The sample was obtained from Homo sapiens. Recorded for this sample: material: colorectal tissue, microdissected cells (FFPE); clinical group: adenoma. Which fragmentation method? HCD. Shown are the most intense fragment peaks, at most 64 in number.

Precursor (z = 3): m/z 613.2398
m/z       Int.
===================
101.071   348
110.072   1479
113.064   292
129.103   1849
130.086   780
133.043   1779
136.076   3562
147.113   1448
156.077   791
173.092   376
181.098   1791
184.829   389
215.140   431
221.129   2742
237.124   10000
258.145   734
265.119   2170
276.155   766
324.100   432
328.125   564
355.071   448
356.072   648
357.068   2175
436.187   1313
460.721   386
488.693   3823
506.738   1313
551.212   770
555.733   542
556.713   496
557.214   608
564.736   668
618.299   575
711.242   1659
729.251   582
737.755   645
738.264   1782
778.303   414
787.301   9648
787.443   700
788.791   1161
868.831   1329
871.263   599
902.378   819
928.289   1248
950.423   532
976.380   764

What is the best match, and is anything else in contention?
- TYVRETC[Carbamidomethyl]GC[Carbamidomethyl]C[Carbamidomethyl]DC[Carbamidomethyl]EK (confident)

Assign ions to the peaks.
m/z 129.10: y1-H2O
m/z 130.09: y1-NH3
m/z 133.04: imm(C(cam))
m/z 136.08: imm(Y)
m/z 147.11: y1
m/z 237.12: a2
m/z 258.15: y2-H2O
m/z 265.12: b2
m/z 276.16: y2
m/z 436.19: y3
m/z 551.21: y4
m/z 711.24: y5
m/z 729.25: y11-NH3++
m/z 737.76: y11++
m/z 778.30: y12-H2O++
m/z 787.30: y12++
m/z 868.83: y13++
m/z 871.26: y6
m/z 928.29: y7

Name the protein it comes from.
Collagen alpha-2(VI) chain (COL6A2, P12110), residues 596 to 609.